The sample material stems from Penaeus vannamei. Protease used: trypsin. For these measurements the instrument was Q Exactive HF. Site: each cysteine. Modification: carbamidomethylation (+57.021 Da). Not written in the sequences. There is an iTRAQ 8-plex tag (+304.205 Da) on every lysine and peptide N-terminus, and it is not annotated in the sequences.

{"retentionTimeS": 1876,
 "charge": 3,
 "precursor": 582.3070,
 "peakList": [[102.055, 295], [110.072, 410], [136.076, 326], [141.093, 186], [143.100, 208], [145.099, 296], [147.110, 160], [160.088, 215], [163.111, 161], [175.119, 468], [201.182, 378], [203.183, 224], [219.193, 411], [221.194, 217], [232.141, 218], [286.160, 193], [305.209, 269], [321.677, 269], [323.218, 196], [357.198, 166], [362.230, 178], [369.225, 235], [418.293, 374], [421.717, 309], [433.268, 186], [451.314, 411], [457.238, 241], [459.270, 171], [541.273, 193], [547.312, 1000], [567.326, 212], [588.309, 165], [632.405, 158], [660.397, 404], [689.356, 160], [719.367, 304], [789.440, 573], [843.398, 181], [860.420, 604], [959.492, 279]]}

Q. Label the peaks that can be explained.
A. 175.119 y1 | 719.367 y7 | 286.160 b2^2+ | 321.677 b3^2+ | 357.198 b4^2+ | 421.717 b5^2+ | 457.238 b6^2+ | 102.055 imm. E | 110.072 imm. H

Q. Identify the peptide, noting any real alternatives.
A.
1. HEAAEALGSVATER (confident, 99%)

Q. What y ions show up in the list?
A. y1 and y7.

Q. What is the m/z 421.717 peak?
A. The signal at m/z 421.717 corresponds to b5^2+, namely the first 5 residues (HEAAE), charge 2+.

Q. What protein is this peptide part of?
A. Deoxyhypusine hydroxylase (C7M84_001682, A0A3R7PQN5), residues 198 to 211.

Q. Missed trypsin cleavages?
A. Missed cleavages: none.